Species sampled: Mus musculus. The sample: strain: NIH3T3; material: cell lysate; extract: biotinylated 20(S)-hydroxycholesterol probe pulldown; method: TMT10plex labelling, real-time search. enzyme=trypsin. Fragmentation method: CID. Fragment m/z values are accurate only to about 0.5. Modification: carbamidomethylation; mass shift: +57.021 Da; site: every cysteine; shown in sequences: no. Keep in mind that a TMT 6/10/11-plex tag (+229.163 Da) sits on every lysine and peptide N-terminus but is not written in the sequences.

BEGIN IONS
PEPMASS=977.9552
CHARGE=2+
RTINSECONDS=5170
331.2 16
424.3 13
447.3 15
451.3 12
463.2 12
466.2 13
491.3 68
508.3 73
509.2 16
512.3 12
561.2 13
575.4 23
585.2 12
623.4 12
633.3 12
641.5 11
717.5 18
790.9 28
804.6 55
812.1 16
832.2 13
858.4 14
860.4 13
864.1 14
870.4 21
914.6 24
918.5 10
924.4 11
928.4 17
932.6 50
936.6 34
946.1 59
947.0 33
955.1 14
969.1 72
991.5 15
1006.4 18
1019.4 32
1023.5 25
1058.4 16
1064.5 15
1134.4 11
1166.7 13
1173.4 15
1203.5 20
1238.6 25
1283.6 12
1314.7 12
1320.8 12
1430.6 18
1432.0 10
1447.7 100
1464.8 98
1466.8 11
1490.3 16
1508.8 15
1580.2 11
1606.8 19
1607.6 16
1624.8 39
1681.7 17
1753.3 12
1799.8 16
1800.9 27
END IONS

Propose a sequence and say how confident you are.
* TCPESQSPSEDSFVR - very strong

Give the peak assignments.
508.3 -> y4; 623.4 -> y5; 936.6 -> y8; 1023.5 -> y9; 512.3 -> y9 2+; 1238.6 -> y11; 1464.8 -> y13; 1624.8 -> y14; 331.2 -> b1; 491.3 -> b2; 717.5 -> b4; 804.6 -> b5; 932.6 -> b6; 1019.4 -> b7; 1203.5 -> b9; 1447.7 -> b11; 1681.7 -> b13; 918.5 -> y8-H2O; 1006.4 -> y9-NH3; 1606.8 -> y14-H2O; 914.6 -> b6-H2O; 1314.7 -> b10-H2O; 1430.6 -> b11-NH3; 463.2 -> a2; 991.5 -> a7; 969.1 -> p-H2O 2+; 509.2 -> y4 iso1

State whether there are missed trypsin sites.
Zero missed sites.

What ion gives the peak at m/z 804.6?
Ion b5 is the peak at m/z 804.6: the first 5 residues (TCPES), charge 1+.

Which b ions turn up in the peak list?
b1, b2, b4, b5, b6, b7, b9, b11 and b13.

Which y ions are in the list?
y4, y5, y8, y9, y11, y13 and y14.